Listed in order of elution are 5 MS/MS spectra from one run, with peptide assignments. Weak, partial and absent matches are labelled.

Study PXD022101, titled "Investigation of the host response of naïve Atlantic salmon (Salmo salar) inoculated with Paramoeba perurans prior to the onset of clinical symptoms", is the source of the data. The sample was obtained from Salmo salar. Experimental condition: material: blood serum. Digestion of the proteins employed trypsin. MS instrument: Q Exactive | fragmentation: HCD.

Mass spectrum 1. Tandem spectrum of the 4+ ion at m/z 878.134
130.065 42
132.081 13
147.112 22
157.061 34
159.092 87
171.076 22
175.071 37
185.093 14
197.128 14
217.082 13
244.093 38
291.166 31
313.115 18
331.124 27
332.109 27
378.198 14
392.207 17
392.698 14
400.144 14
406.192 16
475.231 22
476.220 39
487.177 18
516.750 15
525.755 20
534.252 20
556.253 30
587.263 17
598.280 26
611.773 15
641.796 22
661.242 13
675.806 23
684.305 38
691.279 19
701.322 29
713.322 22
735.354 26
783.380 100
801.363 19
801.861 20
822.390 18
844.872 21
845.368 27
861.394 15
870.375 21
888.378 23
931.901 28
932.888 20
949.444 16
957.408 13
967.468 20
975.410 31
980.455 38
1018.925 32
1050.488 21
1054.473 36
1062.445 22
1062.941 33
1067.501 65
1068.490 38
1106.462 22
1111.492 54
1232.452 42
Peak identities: y1 +K 147.112, y3 +GS 291.166, y4 +D 406.192, y7 +GSK[Carbamidomethyl] 735.354, y8 +S 822.390, y10 +TG 980.455, y11 +S 1067.501, y11^2 534.252, y16^2 801.363, y17^2 +S 844.872, y18^2 +S 888.378, y19^2 +S 931.901, y20^2 +S 975.410, y21^2 +S 1018.925, y22^2 +S 1062.445, b2 +VP 197.128, b7 783.380, b9 +PS 967.468, b10 +T 1068.490, y9-18 861.394, b9-18 949.444, b9-18^2 475.231, b10-18 1050.488, b10-18^2 525.755, b12-17^2 598.280, b13-17^2 641.796, int. SS-18 157.061, int. SS 175.071, int. PS 185.093, int. PGTHY 556.253, int. PGTHYQ 684.305, imm W 159.092, y16^2+i 801.861, y17^2+i 845.368, y22^2+i 1062.941
Shortlist:
1. VPGTHYQPSTSGSSSSSSSSSSSSWSTGSGSK[Carbamidomethyl]DGSK: 0.70

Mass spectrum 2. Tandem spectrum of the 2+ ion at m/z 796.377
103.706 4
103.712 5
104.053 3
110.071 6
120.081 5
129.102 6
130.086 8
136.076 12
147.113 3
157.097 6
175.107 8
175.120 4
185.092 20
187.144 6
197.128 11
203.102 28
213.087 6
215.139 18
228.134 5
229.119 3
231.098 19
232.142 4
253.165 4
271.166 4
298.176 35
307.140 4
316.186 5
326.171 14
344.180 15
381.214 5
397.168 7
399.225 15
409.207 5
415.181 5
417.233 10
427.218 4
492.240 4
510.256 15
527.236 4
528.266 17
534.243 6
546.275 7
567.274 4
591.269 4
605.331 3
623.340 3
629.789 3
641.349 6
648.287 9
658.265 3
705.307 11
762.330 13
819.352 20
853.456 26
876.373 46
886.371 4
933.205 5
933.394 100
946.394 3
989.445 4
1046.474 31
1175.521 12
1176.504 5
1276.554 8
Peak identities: y1 +R 175.120, y5 534.243, y6 +G 591.269, y7 +G 648.287, y8 +G 705.307, y9 +G 762.330, y10 +G 819.352, y11 +G 876.373, y12 +G 933.394, y13 +L 1046.474, y14 +E 1175.521, b2 +TT 203.102, b3 +I 316.186, b4 +T 417.233, b5 +E 546.275, b2-18 185.092, b3-18 298.176, b4-18 399.225, b5-18 528.266, b6-18 641.349, a2 175.107, int. TI-28 187.144, int. TI-18 197.128, int. TE-18 213.087, int. TI 215.139, int. LGG 228.134, int. TE 231.098, int. ITE-18 326.171, int. ITE 344.180, imm M 104.053
Shortlist:
1. TTITELGGGGGGGGGGM[Carbamidomethyl]R: 0.70

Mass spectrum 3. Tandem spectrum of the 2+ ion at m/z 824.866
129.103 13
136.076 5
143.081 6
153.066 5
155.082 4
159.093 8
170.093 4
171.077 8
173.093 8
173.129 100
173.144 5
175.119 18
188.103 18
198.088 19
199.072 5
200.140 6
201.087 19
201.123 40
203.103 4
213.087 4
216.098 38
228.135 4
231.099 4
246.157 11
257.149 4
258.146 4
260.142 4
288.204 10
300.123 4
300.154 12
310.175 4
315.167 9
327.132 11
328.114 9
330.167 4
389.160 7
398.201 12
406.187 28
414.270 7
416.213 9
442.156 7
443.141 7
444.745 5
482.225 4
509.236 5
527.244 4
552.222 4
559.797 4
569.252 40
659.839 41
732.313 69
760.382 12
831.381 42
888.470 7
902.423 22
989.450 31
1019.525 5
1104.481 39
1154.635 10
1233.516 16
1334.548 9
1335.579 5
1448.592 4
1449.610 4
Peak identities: y1 +R 175.119, y2 +A 246.157, y3 +C[Carbamidomethyl] 406.187, y4 +Y 569.252, y5 +Y 732.313, y6 +V 831.381, y7 +A 902.423, y8 +S 989.450, y9 +D 1104.481, y10 +E 1233.516, y12 +NT 1448.592, b2 +SL 201.123, b3 +N 315.167, b4 +T 416.213, y3-17 389.160, y4-17 552.222, b4-18 398.201, b5-18 527.244, a2 173.129, int. NT-28 188.103, int. NT-18 198.088, int. LN-28 200.140, int. TE-28 203.103, int. TE-18 213.087, int. NT 216.098, int. LN 228.135, int. TE 231.099, int. SAV 258.146, int. YY 327.132, imm Y 136.076
Shortlist:
1. SLNTEDSAVYYC[Carbamidomethyl]AR: 0.75

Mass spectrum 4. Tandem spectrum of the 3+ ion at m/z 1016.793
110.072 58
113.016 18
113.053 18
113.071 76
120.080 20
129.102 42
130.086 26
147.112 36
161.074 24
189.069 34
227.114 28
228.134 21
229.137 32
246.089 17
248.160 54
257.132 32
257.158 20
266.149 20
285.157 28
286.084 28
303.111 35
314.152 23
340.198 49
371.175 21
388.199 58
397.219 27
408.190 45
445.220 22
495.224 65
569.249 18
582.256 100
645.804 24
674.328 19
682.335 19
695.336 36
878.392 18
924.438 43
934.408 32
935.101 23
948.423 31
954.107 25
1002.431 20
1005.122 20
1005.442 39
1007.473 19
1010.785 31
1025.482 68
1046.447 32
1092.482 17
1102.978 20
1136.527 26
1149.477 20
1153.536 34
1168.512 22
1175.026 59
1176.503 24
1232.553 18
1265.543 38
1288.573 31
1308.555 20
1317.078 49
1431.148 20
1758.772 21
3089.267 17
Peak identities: y1 +K 147.112, y2 +T 248.160, y3 +C[Carbamidomethyl] 408.190, y4 +S 495.224, y5 +S 582.256, y6 +I 695.336, y8 +TQ 924.438, y9 +T 1025.482, y10 +Q 1153.536, y11^2 +H 645.804, y12^2 +G 674.328, y20^2 1046.447, y21^2 +L 1102.978, y23^2 +GS 1175.026, y26^2 +GGL 1288.573, y27^2 +G 1317.078, y29^3 +GL 935.101, y30^3 +G 954.107, b2 +GM 189.069, b3 +G 246.089, b4 +G 303.111, b16 1265.543, b21 1758.772, b22^2 +H 948.423, y1-18 129.102, y1-17 130.086, y9-18 1007.473, y10-17 1136.527, b8-18 569.249, b9-18 682.335, b26-18^2 1168.512, a2 161.074, p-18^3 1010.785, int. GGL 228.134, int. GGLG 285.157, imm H 110.072, imm F 120.080
Shortlist:
1. GMGGLGGGLGSLGGGDFTSTGHQTTQISSC[Carbamidomethyl]TK plus a sodium ion in place of a proton (+21.982 Da), site not determined: 0.90
From protein: Fibrinogen alpha chain (LOC106578169, A0A1S3N9Y0)

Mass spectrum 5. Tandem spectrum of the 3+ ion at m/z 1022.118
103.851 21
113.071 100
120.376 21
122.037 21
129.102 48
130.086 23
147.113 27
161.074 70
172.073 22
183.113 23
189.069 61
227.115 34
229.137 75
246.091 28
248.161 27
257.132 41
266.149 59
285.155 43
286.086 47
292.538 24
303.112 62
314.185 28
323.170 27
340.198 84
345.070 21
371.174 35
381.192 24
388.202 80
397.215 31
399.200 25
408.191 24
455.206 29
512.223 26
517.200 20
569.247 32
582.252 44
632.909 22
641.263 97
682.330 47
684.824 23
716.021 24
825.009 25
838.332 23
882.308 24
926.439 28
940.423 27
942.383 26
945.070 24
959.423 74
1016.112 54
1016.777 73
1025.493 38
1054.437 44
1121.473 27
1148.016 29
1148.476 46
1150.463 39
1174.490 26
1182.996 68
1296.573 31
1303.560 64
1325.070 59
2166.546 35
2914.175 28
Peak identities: y1 +K 147.113, y2 +T 248.161, y3 +C[Carbamidomethyl] 408.191, y5 +SS 582.252, y9 1025.493, y20^2 1054.437, y23^2 +GSL 1182.996, y26^2 +GGL 1296.573, y27^2 +G 1325.070, y29^3 +GL 940.423, b2 +GM 189.069, b3 +G 246.091, b4 +G 303.112, b25^2 1121.473, y1-18 129.102, y1-17 130.086, y23-17^2 1174.490, b6-18 455.206, b8-18 569.247, b9-18 682.330, a2 161.074, p-18^3 1016.112, int. GGG 172.073, int. GGLG 285.155
Shortlist:
1. GMGGLGGGLGSLGGGDFTSTGHQTTQISSC[Carbamidomethyl]TK plus a calcium ion in place of two protons (+37.947 Da), site not determined: 0.40